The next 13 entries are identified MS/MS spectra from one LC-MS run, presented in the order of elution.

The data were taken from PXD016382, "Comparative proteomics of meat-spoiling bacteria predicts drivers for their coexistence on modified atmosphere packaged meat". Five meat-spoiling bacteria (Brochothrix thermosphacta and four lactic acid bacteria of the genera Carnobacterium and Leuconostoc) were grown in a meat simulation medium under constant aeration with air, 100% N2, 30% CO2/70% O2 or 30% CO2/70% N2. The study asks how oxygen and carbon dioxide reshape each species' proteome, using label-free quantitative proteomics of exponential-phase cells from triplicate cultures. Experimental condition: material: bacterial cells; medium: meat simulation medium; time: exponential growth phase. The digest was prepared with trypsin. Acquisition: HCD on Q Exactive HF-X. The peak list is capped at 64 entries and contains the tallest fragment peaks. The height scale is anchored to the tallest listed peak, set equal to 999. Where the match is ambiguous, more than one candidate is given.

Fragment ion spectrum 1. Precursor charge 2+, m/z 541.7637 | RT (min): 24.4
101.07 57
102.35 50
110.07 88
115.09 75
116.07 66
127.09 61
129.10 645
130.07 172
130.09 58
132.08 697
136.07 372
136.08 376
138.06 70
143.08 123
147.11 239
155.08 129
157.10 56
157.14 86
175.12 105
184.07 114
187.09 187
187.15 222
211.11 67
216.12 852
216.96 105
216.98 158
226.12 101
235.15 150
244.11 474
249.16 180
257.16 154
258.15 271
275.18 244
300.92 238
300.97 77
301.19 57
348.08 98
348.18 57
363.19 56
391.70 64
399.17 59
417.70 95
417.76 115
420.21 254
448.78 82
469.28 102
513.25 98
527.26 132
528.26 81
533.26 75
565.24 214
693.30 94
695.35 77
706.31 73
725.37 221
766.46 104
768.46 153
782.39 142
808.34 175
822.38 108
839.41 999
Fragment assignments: 147.11 is y1, 275.18 is y2, 527.26 is y4, 725.37 is y6, 782.39 is y7, 391.70 is y7++, 839.41 is y8, 420.21 is y8++, 513.25 is y9++, 244.11 is b2, 808.34 is b8, 129.10 is y1-H2O, 130.09 is y1-NH3, 257.16 is y2-H2O, 258.15 is y2-NH3, 822.38 is y8-NH3, 216.12 is a2, 127.09 is internal-GP-CO, 155.08 is internal-GP, 101.07 is Q immonium, 110.07 is H immonium
Possible sequences:
- GWGGPTHDQK - confident

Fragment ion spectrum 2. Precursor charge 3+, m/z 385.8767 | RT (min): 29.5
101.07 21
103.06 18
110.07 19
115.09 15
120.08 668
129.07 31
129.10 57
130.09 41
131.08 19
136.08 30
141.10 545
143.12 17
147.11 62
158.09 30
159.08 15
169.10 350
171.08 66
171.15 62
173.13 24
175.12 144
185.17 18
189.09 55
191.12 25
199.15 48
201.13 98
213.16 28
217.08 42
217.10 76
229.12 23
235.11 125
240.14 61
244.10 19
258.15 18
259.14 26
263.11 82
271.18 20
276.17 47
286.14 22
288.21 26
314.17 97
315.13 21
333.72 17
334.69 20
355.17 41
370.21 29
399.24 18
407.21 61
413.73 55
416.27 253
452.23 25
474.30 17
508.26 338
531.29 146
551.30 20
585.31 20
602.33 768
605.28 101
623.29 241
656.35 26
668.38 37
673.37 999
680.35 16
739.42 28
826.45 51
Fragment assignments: 147.11 is y1, 474.30 is y4, 668.38 is y6, 334.69 is y6++, 739.42 is y7, 370.21 is y7++, 826.45 is y8, 413.73 is y8++, 217.08 is b2, 129.10 is y1-H2O, 130.09 is y1-NH3, 258.15 is y2-H2O, 189.09 is a2, 110.07 is H immonium
Possible sequences:
- TDLSAGHVVEK - probable

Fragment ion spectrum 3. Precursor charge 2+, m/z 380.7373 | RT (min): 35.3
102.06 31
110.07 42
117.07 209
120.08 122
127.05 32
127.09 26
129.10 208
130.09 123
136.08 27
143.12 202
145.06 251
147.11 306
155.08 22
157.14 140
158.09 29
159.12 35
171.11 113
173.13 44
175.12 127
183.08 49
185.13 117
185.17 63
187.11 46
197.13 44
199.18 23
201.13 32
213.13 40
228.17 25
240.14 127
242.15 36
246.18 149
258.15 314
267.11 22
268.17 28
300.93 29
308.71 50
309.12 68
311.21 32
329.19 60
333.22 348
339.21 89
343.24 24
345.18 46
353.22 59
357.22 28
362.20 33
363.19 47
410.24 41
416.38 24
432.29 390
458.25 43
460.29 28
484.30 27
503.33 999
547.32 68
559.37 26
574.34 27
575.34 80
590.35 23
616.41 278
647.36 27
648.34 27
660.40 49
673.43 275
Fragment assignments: 147.11 is y1, 246.18 is y2, 333.22 is y3, 432.29 is y4, 503.33 is y5, 616.41 is y6, 308.71 is y6++, 673.43 is y7, 145.06 is b2, 258.15 is b3, 329.19 is b4, 129.10 is y1-H2O, 130.09 is y1-NH3, 228.17 is y2-H2O, 127.05 is b2-H2O, 240.14 is b3-H2O, 410.24 is b5-H2O, 117.07 is a2, 143.12 is internal-GL-CO, 157.14 is internal-LA-CO, 159.12 is internal-VS-CO, 171.11 is internal-GL, 185.13 is internal-LA, 187.11 is internal-VS, 242.15 is internal-GLA, 357.22 is internal-AVSV
Possible sequences:
- SGLAVSVK - confident

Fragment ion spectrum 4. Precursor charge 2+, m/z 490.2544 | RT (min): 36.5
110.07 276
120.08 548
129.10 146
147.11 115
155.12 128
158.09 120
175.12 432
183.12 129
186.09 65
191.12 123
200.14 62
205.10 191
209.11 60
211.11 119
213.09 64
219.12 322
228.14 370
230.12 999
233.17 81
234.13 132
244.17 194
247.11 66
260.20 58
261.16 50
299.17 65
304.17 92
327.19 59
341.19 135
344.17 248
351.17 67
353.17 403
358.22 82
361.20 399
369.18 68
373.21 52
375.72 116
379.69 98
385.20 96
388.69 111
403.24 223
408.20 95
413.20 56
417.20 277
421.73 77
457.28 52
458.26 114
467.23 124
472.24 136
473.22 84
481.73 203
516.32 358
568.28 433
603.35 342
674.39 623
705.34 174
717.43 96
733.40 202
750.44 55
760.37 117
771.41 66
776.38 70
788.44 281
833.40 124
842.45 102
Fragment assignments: 147.11 is y1, 244.17 is y2, 358.22 is y3, 457.28 is y4, 733.40 is y6, 247.11 is b2, 833.40 is b7, 129.10 is y1-H2O, 341.19 is y3-NH3, 183.12 is b2-CH4SO, 219.12 is a2, 458.26 is parent-CH4SO++, 120.08 is F immonium
Possible sequences:
- M(+15.99)VEFVNPK - confident

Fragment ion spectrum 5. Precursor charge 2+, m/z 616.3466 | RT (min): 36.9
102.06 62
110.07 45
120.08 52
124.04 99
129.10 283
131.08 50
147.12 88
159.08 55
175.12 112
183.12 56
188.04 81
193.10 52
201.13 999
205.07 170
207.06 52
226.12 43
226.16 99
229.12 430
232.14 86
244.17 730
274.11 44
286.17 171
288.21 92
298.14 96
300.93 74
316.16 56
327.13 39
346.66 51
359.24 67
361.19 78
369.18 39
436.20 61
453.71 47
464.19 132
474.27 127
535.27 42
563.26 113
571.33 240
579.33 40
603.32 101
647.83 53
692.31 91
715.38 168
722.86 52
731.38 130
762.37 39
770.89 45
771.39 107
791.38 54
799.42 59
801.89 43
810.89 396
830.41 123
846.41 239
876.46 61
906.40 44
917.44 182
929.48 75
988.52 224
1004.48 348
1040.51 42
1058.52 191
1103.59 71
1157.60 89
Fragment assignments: 147.12 is y1, 244.17 is y2, 876.46 is y8, 1103.59 is y10, 988.52 is b9, 129.10 is y1-H2O, 226.16 is y2-H2O, 226.12 is b2-NH3
Possible sequences:
- KNLTMTIADPK - probable
Probably mixed in: VEPNDHVEVDGSPIEGR (3+, m/z 616.97): 175.12 is y1, 229.12 is b2, 232.14 is y2, 361.19 is y3, 474.27 is y4, 571.33 is y5, 692.31 is b6, 715.38 is y7, 791.38 is b7, 830.41 is y8, 929.48 is y9, 1058.52 is y10, 1157.60 is y11

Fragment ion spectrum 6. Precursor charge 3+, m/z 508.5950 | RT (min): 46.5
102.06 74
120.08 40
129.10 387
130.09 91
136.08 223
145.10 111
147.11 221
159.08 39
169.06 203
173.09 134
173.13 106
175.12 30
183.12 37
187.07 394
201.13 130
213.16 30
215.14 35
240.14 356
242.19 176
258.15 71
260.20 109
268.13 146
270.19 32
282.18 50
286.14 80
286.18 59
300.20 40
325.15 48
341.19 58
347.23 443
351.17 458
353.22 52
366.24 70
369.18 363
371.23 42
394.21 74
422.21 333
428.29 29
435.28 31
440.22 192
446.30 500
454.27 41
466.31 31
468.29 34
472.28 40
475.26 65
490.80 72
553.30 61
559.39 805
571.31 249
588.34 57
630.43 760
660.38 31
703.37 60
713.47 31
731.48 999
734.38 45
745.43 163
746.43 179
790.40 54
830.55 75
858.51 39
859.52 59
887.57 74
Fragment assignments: 147.11 is y1, 475.26 is y4, 588.34 is y5, 703.37 is y6, 790.40 is y7, 571.31 is b4, 734.38 is b5, 129.10 is y1-H2O, 130.09 is y1-NH3, 136.08 is Y immonium
Possible sequences:
- RLWDYSDIDNVK - probable

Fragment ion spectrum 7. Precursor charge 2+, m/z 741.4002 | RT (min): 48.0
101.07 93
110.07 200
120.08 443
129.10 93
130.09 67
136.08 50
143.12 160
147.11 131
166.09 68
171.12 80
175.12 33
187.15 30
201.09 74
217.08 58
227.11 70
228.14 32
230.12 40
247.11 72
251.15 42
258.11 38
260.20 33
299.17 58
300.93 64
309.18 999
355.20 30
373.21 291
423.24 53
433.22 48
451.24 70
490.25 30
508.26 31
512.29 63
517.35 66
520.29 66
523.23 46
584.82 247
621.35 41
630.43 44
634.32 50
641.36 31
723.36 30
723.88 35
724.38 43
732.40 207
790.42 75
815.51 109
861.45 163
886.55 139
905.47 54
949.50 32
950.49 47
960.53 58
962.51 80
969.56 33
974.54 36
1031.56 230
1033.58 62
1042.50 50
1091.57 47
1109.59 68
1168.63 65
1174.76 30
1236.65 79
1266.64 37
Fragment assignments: 147.11 is y1, 373.21 is y3, 520.29 is y4, 634.32 is y5, 861.45 is y7, 974.54 is y8, 1031.56 is y9, 1168.63 is y10, 584.82 is y10++, 641.36 is y11++, 201.09 is b2, 451.24 is b4, 508.26 is b5, 621.35 is b6, 962.51 is b9, 1109.59 is b10, 129.10 is y1-H2O, 130.09 is y1-NH3, 355.20 is y3-H2O, 433.22 is b4-H2O, 490.25 is b5-H2O, 1091.57 is b10-H2O, 423.24 is a4, 732.40 is parent-H2O++, 143.12 is internal-GI-CO, 171.12 is internal-GI, 227.11 is internal-PE, 228.14 is internal-IN, 251.15 is internal-LH, 110.07 is H immonium, 120.08 is F immonium
Possible sequences:
- EALHGINLNFPEK - confident

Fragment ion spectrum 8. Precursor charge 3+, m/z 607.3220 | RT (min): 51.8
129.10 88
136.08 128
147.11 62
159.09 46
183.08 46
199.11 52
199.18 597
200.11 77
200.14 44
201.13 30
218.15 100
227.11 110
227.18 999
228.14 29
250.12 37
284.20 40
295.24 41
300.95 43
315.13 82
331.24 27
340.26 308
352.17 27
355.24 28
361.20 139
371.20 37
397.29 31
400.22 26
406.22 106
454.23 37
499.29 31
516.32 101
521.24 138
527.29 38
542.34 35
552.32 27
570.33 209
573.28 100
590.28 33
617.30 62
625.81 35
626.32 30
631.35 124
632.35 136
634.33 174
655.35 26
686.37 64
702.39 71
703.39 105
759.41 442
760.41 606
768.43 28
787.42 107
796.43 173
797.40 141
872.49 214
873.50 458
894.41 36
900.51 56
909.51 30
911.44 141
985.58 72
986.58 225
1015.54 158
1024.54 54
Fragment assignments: 147.11 is y1, 218.15 is y2, 406.22 is y4, 521.24 is y5, 634.33 is y6, 911.44 is y8, 625.81 is y11++, 200.14 is b2, 400.22 is b4, 570.33 is b6, 796.43 is b8, 909.51 is b9, 129.10 is y1-H2O, 201.13 is y2-NH3, 617.30 is y6-NH3, 894.41 is y8-NH3, 552.32 is b6-H2O, 768.43 is a8, 136.08 is Y immonium
Possible sequences:
- AKAEGIPEINYLDGMAK - confident
Probably mixed in: AQDLTLPDWR (2+, m/z 607.82): 200.11 is b2, 315.13 is b3, 361.20 is y2, 573.28 is y4, 686.37 is y5, 787.42 is y6, 900.51 is y7, 1015.54 is y8

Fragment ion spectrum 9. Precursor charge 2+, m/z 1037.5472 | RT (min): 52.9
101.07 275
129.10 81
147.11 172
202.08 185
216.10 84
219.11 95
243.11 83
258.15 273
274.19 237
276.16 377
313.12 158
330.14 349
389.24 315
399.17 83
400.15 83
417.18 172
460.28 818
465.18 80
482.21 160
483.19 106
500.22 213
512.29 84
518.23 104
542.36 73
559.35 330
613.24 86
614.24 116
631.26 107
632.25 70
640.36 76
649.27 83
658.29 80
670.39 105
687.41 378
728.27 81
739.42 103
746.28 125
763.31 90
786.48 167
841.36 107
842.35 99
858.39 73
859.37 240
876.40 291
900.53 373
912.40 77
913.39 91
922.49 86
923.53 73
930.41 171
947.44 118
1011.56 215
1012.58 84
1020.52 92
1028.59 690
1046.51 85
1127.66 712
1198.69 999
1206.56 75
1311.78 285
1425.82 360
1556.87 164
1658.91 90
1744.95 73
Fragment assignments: 147.11 is y1, 276.16 is y2, 389.24 is y3, 460.28 is y4, 559.35 is y5, 687.41 is y6, 786.48 is y7, 900.53 is y8, 1028.59 is y9, 1127.66 is y10, 1198.69 is y11, 1311.78 is y12, 1425.82 is y13, 1556.87 is y14, 1744.95 is y16, 202.08 is b2, 330.14 is b3, 417.18 is b4, 518.23 is b5, 649.27 is b6, 763.31 is b7, 876.40 is b8, 947.44 is b9, 1046.51 is b10, 129.10 is y1-H2O, 258.15 is y2-H2O, 670.39 is y6-NH3, 1011.56 is y9-NH3, 313.12 is b3-NH3, 399.17 is b4-H2O, 400.15 is b4-NH3, 500.22 is b5-H2O, 631.26 is b6-H2O, 632.25 is b6-NH3, 746.28 is b7-NH3, 858.39 is b8-H2O, 859.37 is b8-NH3, 930.41 is b9-NH3, 216.10 is internal-QS, 243.11 is internal-NQ, 101.07 is Q immonium
Possible sequences:
- SNQSTMNLAVQNVQVAIEK - confident

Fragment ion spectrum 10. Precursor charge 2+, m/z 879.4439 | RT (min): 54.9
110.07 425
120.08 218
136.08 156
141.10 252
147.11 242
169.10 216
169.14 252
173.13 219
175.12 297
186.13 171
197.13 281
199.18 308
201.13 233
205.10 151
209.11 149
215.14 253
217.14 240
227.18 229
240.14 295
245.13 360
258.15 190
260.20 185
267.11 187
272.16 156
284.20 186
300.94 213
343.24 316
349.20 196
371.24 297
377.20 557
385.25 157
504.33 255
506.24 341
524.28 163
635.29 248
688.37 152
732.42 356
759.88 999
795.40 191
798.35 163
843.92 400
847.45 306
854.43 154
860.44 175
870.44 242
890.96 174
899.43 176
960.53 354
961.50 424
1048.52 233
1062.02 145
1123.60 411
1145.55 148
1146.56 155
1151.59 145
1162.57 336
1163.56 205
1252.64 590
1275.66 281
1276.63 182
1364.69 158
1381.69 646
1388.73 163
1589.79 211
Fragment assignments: 175.12 is y1, 732.42 is y6, 847.45 is y7, 960.53 is y8, 1123.60 is y9, 1252.64 is y10, 759.88 is y12++, 1589.79 is y13, 843.92 is y14++, 169.10 is b2, 240.14 is b3, 377.20 is b4, 506.24 is b5, 635.29 is b6, 798.35 is b7, 1381.69 is b12, 141.10 is a2, 349.20 is a4, 870.44 is parent-H2O++, 199.18 is internal-IL-CO, 209.11 is internal-AH, 227.18 is internal-IL, 267.11 is internal-HE, 110.07 is H immonium, 136.08 is Y immonium
Possible sequences:
- APAHEEYIDEILAMR - confident
Probably mixed in: VTGIILNSTGLNQDWK (2+, m/z 879.99): 147.11 is y1, 201.13 is b2, 258.15 is b3, 371.24 is b4, 860.44 is y7, 1048.52 is y9, 1275.66 is y11, 1388.73 is y12

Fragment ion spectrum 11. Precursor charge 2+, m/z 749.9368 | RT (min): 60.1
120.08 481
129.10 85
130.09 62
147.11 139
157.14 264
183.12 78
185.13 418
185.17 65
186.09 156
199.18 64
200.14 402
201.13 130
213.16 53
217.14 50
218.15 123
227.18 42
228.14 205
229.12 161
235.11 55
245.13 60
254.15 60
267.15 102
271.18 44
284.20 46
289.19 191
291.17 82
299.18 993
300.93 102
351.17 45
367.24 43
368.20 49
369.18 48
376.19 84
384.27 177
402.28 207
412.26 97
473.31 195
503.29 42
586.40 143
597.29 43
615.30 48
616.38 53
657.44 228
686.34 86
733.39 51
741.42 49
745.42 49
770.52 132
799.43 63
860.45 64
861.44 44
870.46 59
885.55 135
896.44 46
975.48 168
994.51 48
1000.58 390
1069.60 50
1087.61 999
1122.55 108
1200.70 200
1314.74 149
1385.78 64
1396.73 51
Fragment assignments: 147.11 is y1, 218.15 is y2, 289.19 is y3, 402.28 is y4, 473.31 is y5, 586.40 is y6, 657.44 is y7, 770.52 is y8, 885.55 is y9, 1000.58 is y10, 1087.61 is y11, 1200.70 is y12, 1314.74 is y13, 1385.78 is y14, 185.13 is b2, 299.18 is b3, 412.26 is b4, 129.10 is y1-H2O, 130.09 is y1-NH3, 200.14 is y2-H2O, 201.13 is y2-NH3, 384.27 is y4-H2O, 1069.60 is y11-H2O, 597.29 is b6-NH3, 896.44 is b9-NH3, 157.14 is a2, 271.18 is a3, 741.42 is parent-NH3++, 186.09 is internal-AN, 228.14 is internal-NL, 229.12 is internal-DL
Possible sequences:
- IANLSDDLALALAAK - confident

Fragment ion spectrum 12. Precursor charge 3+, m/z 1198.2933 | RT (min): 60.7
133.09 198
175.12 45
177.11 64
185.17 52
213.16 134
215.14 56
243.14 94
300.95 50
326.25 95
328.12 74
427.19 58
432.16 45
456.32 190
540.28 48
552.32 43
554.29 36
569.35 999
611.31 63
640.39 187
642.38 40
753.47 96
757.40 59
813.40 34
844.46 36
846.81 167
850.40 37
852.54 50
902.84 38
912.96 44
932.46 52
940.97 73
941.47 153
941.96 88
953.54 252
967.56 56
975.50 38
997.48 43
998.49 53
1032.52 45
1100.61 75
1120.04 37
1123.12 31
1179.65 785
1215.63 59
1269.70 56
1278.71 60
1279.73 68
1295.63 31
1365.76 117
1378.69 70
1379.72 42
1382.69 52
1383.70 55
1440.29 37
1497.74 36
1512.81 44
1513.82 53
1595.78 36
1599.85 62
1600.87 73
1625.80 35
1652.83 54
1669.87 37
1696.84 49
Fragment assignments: 175.12 is y1, 569.35 is y5, 640.39 is y6, 753.47 is y7, 852.54 is y8, 967.56 is y9, 1179.65 is y11, 1278.71 is y12, 1365.76 is y13, 1512.81 is y14, 1599.85 is y15, 213.16 is b2, 326.25 is b3, 757.40 is b7, 1382.69 is b12, 940.97 is b17++, 552.32 is y5-NH3, 1625.80 is y30-NH3++, 185.17 is a2, 328.12 is internal-PDD, 427.19 is internal-VPDD, 432.16 is internal-MGQD, 540.28 is internal-PDDVL, 611.31 is internal-PDDVLA, 941.47 is b17++ isotope, 1279.73 is y12 isotope, 1383.70 is b12 isotope, 1513.82 is y14 isotope
Possible sequences:
- VIIMGQDPYHEVNQAQGLSFSVPDDVLAPPSLR - confident

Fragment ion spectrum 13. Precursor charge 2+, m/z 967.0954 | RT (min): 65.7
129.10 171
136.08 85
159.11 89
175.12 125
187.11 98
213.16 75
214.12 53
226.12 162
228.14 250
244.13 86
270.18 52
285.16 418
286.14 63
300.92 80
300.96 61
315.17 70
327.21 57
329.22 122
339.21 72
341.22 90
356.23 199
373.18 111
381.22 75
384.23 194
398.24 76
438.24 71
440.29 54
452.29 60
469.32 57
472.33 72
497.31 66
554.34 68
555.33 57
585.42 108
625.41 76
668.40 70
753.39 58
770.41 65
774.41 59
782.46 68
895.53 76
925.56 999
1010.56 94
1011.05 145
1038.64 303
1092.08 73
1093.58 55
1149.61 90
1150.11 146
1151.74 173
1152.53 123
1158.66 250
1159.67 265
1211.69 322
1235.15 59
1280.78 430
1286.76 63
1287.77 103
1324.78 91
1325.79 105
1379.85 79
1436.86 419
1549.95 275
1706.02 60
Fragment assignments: 175.12 is y1, 472.33 is y4, 585.42 is y5, 925.56 is y8, 1038.64 is y9, 1151.74 is y10, 1280.78 is y11, 1379.85 is y12, 1436.86 is y13, 1549.95 is y14, 1706.02 is y16, 228.14 is b2, 285.16 is b3, 384.23 is b4, 497.31 is b5, 554.34 is b6, 895.53 is b9, 356.23 is a4, 469.32 is a5, 213.16 is internal-VL, 226.12 is internal-PQ, 270.18 is internal-GVL, 286.14 is internal-GVE, 327.21 is internal-GVLG, 339.21 is internal-LPQ, 398.24 is internal-QGVL, 452.29 is internal-LLPQ
Possible sequences:
- VQGVLGVELLPQDIALIR - confident